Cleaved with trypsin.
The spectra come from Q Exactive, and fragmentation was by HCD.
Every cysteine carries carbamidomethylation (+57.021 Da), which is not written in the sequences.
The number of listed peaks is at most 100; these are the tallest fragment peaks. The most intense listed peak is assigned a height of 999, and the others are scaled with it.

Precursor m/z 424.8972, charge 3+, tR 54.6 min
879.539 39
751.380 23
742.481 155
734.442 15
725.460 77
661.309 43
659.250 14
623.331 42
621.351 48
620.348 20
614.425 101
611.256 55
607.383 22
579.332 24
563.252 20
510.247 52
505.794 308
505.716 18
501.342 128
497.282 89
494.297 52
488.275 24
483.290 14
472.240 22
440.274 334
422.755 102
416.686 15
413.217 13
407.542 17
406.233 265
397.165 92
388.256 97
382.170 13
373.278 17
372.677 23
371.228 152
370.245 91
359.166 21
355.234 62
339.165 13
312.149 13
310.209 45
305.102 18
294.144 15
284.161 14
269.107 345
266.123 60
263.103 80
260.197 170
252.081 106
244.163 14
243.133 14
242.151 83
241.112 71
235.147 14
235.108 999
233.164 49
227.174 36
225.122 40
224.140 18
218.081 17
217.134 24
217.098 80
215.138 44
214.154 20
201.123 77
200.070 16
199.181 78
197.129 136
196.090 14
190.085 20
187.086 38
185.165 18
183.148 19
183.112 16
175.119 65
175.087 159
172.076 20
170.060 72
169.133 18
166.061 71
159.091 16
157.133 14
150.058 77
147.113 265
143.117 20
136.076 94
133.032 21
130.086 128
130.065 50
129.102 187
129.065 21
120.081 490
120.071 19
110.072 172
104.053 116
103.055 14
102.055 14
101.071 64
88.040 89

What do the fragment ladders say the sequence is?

The uncharged mass of the precursor at m/z 424.8972 (3+) is 1271.670 Da.

In the y series, reading runs from the C-terminus and begins at water plus a proton (19.018):
y1 147.113: +128.095 = K
y2 260.197: +113.084 = L/I
y3 388.256: +128.059 = Q
y4 501.342: +113.086 = L/I
y5 614.425: +113.083 = L/I
y6 742.481: +128.056 = Q
y7 879.539: +137.058 = H
Delta (MH+ - last y): 393.14 = an unassigned stretch

Combined: [393.14 Da]HQLLQLK. These steps give only the mass of each gap. Read L as L or I.

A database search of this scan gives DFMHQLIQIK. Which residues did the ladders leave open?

- DFM: calculated 393.136, observed 393.14
Peptide mass: 1271.670 Da (calculated).

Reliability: 99%
Marked peaks: a1+ 88.040, Imm-Q 101.071, Imm-M 104.053, Imm-H 110.072, Imm-F 120.081, y1-H2O+ 129.102, y1-NH3+ 130.086, y1+ 147.113, internal-LI-CO 199.181, internal-QL-CO 214.154, internal-LI 227.174, a2+ 235.108, internal-MH-CO 241.112, internal-QL 242.151, y2+ 260.197, b2+ 263.103, internal-HQ 266.123, internal-MH 269.107, internal-QLI 355.234, y3-H2O+ 370.245, y3-NH3+ 371.228, y3+ 388.256, internal-MHQ 397.165, y7++ 440.274, internal-QLIQ 483.290, y8-NH3++ 497.282, y4+ 501.342, y8++ 505.794, internal-MHQL 510.247, y9++ 579.332, y5+ 614.425, y6-NH3+ 725.460, y6+ 742.481, y7+ 879.539